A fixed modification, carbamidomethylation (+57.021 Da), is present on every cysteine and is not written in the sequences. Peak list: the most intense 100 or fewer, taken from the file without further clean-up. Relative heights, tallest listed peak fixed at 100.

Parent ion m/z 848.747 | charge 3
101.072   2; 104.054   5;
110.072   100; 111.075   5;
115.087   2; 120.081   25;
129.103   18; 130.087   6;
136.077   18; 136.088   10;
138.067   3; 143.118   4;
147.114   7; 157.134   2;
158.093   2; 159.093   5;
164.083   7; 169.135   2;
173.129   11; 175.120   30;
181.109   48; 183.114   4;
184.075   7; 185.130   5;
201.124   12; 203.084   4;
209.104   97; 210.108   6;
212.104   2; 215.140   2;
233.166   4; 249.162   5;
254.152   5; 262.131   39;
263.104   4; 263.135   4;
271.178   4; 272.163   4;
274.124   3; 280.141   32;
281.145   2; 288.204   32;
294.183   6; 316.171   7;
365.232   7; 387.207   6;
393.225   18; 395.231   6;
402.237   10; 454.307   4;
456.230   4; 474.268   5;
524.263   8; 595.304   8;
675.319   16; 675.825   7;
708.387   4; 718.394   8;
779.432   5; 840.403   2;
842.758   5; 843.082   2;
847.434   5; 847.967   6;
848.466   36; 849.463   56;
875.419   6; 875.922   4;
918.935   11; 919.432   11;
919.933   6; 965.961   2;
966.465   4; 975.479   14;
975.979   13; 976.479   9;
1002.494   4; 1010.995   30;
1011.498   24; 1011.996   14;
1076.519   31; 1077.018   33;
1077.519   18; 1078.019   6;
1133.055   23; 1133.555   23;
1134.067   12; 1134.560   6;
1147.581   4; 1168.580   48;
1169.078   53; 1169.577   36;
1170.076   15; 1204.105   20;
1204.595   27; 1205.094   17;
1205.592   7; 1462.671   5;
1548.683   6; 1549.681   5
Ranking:
  HAALMALSAISEGCREEMIGELR	0.99
Modifications: only the fixed ones
Formula: C105H178N32O35S3
Share of listed intensity explained: 74%
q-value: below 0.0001
Precursor neutral mass: 2543.219 Da
Peaks accounted for: 175.120 y1; 288.204 y2; 474.268 y4; 294.183 y5++; 718.394 y6; 675.319 y11++; 875.419 y15++; 918.935 y16++; 975.479 y17++; 1010.995 y18++; 1076.519 y19++; 1133.055 y20++; 1168.580 y21++; 1204.105 y22++; 209.104 b2; 280.141 b3; 393.225 b4; 524.263 b5; 595.304 b6; 708.387 b7; 158.093 y1-NH3; 271.178 y2-NH3; 1548.683 y13-NH3; 966.465 y17-H2O++; 262.131 b3-H2O; 840.403 b16-H2O++; 181.109 a2; 365.232 a4; 842.758 precursor-H2O+++; 843.082 precursor-NH3+++; 157.134 int AL-CO; 173.129 int LS-CO; 183.114 int LS-H2O; 185.130 int AL; 201.124 int LS; 203.084 int MA; 254.152 int ALS-H2O; 272.163 int ALS; 316.171 int ALM; 387.207 int AALM; 104.054 immonium M; 110.072 immonium H; 111.075 immonium H M+1; 210.108 b2 M+1; 263.135 b3-H2O M+1; 281.145 b3 M+1; 675.825 y11++ M+1; 875.922 y15++ M+1; 919.432 y16++ M+1; 919.933 y16++ M+2; 975.979 y17++ M+1; 976.479 y17++ M+2; 1011.498 y18++ M+1; 1011.996 y18++ M+2; 1077.018 y19++ M+1; 1077.519 y19++ M+2; 1078.019 y19++ M+3; 1133.555 y20++ M+1; 1169.078 y21++ M+1; 1169.577 y21++ M+2; 1170.076 y21++ M+3; 1549.681 y13-NH3 M+1

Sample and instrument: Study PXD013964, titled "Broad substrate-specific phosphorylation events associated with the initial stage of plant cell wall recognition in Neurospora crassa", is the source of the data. Sample origin: Neurospora crassa. Recorded for this sample: strain: FGSC 2489; genotype: wild type; medium: Vogel's salts, pre-grown on 2% sucrose; treatment: cellobiose; dose: 0.5%; time: 2 minute. The proteins were cleaved with trypsin. These spectra were measured on Q Exactive.